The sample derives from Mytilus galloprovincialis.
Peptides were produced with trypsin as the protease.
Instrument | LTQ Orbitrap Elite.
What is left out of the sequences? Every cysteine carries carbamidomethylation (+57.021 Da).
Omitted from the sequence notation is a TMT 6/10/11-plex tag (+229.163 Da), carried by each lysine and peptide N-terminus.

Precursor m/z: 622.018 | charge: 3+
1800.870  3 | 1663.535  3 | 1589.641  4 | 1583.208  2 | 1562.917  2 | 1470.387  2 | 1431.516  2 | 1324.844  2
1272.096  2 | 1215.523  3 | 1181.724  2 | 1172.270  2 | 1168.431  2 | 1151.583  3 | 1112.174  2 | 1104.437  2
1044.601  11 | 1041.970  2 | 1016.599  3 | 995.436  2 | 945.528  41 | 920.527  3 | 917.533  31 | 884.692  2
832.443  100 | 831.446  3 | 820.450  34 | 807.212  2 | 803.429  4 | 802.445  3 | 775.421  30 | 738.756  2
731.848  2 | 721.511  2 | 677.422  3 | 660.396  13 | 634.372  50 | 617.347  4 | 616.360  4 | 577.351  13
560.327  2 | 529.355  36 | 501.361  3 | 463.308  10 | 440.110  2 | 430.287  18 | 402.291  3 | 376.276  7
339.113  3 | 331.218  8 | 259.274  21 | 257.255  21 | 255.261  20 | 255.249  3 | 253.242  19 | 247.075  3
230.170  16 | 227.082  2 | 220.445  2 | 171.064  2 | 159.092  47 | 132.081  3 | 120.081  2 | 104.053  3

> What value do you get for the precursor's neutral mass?
1863.032 Da. Working: subtract the proton mass 1.00728 from the m/z, then multiply by 3.

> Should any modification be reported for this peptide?
No, there is none to report.

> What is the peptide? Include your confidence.
1. TVVMDGLVWGNSK (prob. 0.99)

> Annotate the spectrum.
imm M (104.053); imm W (159.092); whole tag (230.170); MD internal (247.075); b1 (331.218); y1 (376.276); a2 (402.291); b2 (430.287); y2 (463.308); a3 (501.361); b3 (529.355); y3-NH3 (560.327); y3 (577.351); y4-H2O (616.360); y4-NH3 (617.347); y4 (634.372); b4 (660.396); b5 (775.421); y5-H2O (802.445); y5-NH3 (803.429); y5 (820.450); b6 (832.443); a7 (917.533); b7 (945.528); a8 (1016.599); b8 (1044.601)

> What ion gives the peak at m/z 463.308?
m/z 463.308, ion y2, the last 2 residues (SK), charge 1+.

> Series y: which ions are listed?
y1, y2, y3, y4 and y5.